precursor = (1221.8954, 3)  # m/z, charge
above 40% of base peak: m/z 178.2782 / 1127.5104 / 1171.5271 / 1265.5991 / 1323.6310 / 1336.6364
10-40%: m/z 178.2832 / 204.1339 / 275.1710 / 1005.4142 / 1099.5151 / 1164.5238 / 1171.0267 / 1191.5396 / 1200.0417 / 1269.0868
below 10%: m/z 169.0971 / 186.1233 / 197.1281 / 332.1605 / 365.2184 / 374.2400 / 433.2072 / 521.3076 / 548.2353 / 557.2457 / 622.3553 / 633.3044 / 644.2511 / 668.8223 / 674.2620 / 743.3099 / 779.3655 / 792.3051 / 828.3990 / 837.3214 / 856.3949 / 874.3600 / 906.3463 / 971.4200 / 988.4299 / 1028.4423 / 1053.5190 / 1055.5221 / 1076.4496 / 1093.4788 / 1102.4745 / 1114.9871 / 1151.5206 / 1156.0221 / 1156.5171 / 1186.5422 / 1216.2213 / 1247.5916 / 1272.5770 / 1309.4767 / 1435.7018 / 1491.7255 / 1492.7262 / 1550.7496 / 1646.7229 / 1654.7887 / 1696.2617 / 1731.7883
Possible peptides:
- GQYHAGEIDGVPVPAYTDEDNVAPDSNTETFVAGK 99%
Modified residues: none | Formula: C159H235N41O59 | Precursor mass error: -0.1 ppm | Share of listed intensity explained: 79% | Protein match: Glucose-6-phosphate 1-dehydrogenase (zwf, P54547) | Protein positions: 288-322 | Observed mass: 3662.664 Da | Residues the ladder does not order: G1-A5, G6-E7, P12-V13, P14-A15, T17-N21, P24-D25, S26-E29, G34-K35
Explained peaks: 1265.5991 -> y12; 1127.5104 -> b11; 1336.6364 -> y13; 1171.5271 -> y22^2 M+1; 1323.6310 -> b13; 1200.0417 -> b23^2; 1171.0267 -> y22^2; 1164.5238 -> b22^2; 1269.0868 -> y24^2; 275.1710 -> y3; 1099.5151 -> a11; 204.1339 -> y2; 668.8223 -> y13^2; 1028.4423 -> b10; 971.4200 -> b9; 633.3044 -> y12^2; 374.2400 -> y4; 856.3949 -> b8; 1654.7887 -> b16; 169.0971 -> int. PA; 332.1605 -> int. PAY; 197.1281 -> int. VP; 521.3076 -> y5; 1435.7018 -> y14; 548.2353 -> int. PAYTD; 743.3099 -> b7; 1053.5190 -> y10; 365.2184 -> int. PVPA; 1216.2213 -> precursor-NH3^3; 828.3990 -> a8; 1247.5916 -> y12-H2O; 1151.5206 -> y11-NH3; 1492.7262 -> b15 M+1; 557.2457 -> b5; 644.2511 -> int. PDSNTE; 622.3553 -> y6; 1491.7255 -> b15; 433.2072 -> int. PAYT; 1114.9871 -> b21^2; 186.1233 -> y2-H2O

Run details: Origin (species): Bacillus subtilis subsp. subtilis str. 168. Cleavage enzyme: trypsin. The data come from Orbitrap Fusion Lumos.